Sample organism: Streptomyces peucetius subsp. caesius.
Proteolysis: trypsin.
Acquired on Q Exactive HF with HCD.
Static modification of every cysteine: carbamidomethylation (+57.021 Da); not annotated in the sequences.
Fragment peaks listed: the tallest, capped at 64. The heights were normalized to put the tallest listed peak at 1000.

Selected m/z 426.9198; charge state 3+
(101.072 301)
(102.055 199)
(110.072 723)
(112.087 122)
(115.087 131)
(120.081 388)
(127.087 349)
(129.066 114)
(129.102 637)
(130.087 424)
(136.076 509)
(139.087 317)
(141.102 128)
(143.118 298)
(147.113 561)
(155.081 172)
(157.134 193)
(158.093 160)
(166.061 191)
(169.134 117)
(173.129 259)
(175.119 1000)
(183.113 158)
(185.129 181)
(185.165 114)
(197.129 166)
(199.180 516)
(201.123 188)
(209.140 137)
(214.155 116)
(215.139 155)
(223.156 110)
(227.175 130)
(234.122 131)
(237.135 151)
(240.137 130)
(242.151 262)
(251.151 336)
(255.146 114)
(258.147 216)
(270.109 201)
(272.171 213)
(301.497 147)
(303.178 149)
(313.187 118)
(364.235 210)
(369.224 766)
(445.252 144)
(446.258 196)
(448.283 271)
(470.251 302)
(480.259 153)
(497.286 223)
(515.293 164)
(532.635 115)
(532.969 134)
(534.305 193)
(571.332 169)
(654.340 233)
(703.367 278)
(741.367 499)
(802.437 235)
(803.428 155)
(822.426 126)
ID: LLLHVAADVAEK
Conf.: possible, 50%
Alternative assignments: LLIHVAADVAEK, possible, 50%
Mass alone cannot separate the I and L versions.
Observed mass: 1277.738 Da
Peak labels, taking the likeliest candidate:
(101.072 301) unassigned
(102.055 199) imm(E)
(110.072 723) imm(H)
(112.087 122) unassigned
(115.087 131) unassigned
(120.081 388) unassigned
(127.087 349) unassigned
(129.066 114) unassigned
(129.102 637) y1-H2O
(130.087 424) y1-NH3
(136.076 509) unassigned
(139.087 317) unassigned
(141.102 128) unassigned
(143.118 298) unassigned
(147.113 561) y1
(155.081 172) unassigned
(157.134 193) unassigned
(158.093 160) unassigned
(166.061 191) unassigned
(169.134 117) unassigned
(173.129 259) unassigned
(175.119 1000) unassigned
(183.113 158) unassigned
(185.129 181) unassigned
(185.165 114) unassigned
(197.129 166) unassigned
(199.180 516) a2
(201.123 188) unassigned
(209.140 137) unassigned
(214.155 116) unassigned
(215.139 155) unassigned
(223.156 110) unassigned
(227.175 130) b2
(234.122 131) unassigned
(237.135 151) unassigned
(240.137 130) unassigned
(242.151 262) internal VAA
(251.151 336) unassigned
(255.146 114) unassigned
(258.147 216) y2-H2O
(270.109 201) unassigned
(272.171 213) unassigned
(301.497 147) unassigned
(303.178 149) unassigned
(313.187 118) unassigned
(364.235 210) internal LLH
(369.224 766) unassigned
(445.252 144) unassigned
(446.258 196) y4
(448.283 271) unassigned
(470.251 302) y9(2+)
(480.259 153) unassigned
(497.286 223) unassigned
(515.293 164) unassigned
(532.635 115) unassigned
(532.969 134) unassigned
(534.305 193) unassigned
(571.332 169) unassigned
(654.340 233) unassigned
(703.367 278) y7
(741.367 499) unassigned
(802.437 235) y8
(803.428 155) unassigned
(822.426 126) unassigned